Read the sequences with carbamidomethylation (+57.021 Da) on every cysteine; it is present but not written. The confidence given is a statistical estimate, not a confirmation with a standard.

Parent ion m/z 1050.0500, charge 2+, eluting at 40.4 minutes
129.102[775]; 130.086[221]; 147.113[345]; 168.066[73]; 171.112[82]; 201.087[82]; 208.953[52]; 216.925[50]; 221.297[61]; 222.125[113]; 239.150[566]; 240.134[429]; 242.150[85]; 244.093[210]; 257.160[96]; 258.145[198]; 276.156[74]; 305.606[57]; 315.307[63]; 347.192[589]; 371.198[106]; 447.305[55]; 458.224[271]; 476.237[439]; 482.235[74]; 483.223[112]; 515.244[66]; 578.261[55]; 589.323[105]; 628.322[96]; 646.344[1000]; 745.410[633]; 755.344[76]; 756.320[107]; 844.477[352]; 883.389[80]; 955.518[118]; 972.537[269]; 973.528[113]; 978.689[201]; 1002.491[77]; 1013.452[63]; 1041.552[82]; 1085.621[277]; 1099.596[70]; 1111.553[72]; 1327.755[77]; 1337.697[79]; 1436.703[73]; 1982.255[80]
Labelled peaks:
ion	m/z
y1-H2O	129.102
y1-NH3	130.086
y1	147.113
GI internal	171.112
EA internal	201.087
b2-H2O	239.150
b2-NH3	240.134
QL internal	242.150
NE internal	244.093
b2	257.160
y2-H2O	258.145
y2	276.156
y3	347.192
b3	371.198
y4-H2O	458.224
y4	476.237
b4-H2O	482.235
b4-NH3	483.223
y5	589.323
b11^2	628.322
y6	646.344
y7	745.410
b7-H2O	755.344
b7-NH3	756.320
y8	844.477
b8-H2O	883.389
y9-NH3	955.518
y9	972.537
parent-NH3^2	1041.552
y10	1085.621
Sequences that fit:
1. QKNESADQLIQVVGIEAEK	confident, 99%
PTMs: none
Molecular formula: C89H151N25O33
Theoretical neutral mass: 2098.0906 Da
Precursor mass error: -2.5 ppm
Protein match: Dynein axonemal heavy chain 17 (DNAH17, Q9UFH2)
Protein positions: 3075-3093
Observed mass: 2098.085 Da
Order taken from the database: Q1-K2, E4-L9

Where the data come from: The sample analysed here came from Homo sapiens. Sample details: material: ejaculated spermatozoa. The digestion used trypsin. Tandem mass spectra were obtained by HCD.